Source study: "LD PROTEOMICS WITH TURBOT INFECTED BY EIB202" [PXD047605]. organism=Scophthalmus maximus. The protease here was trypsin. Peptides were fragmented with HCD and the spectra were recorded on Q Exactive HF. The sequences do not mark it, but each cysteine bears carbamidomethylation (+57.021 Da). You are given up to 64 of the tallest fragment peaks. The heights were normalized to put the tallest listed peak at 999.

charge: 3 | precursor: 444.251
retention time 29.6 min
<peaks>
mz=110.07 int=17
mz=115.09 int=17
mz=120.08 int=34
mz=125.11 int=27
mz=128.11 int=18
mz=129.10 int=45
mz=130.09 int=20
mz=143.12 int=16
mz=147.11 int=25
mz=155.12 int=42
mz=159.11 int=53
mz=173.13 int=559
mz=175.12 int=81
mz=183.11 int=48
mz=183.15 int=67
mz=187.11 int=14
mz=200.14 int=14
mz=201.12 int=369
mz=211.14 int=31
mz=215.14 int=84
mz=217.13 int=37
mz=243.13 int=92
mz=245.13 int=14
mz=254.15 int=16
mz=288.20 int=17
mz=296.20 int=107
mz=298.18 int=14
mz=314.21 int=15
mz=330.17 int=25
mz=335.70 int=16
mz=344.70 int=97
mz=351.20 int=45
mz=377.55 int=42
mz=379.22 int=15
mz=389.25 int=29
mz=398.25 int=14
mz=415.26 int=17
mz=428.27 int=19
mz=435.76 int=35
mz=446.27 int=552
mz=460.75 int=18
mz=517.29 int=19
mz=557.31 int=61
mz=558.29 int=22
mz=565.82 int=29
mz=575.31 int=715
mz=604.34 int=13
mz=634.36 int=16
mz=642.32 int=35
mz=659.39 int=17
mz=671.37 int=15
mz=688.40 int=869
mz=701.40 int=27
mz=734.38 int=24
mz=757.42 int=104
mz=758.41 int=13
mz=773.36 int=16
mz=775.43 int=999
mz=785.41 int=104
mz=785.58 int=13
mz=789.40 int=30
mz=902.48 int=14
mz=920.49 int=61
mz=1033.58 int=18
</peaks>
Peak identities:
- 147.11: y1 +K
- 734.38: y6
- 920.49: y8 +SV
- 460.75: y8^2
- 1033.58: y9 +L
- 517.29: y9^2
- 565.82: y10^2 +P
- 377.55: y10^3
- 201.12: b2 +TV
- 298.18: b3 +P
- 129.10: y1-H2O
- 130.09: y1-NH3
- 902.48: y8-H2O
- 557.31: y10-NH3^2
- 183.11: b2-H2O
- 173.13: a2
- 110.07: imm(H)
- 120.08: imm(F)
Matches:
- TVPLSVFHTTTK, 70%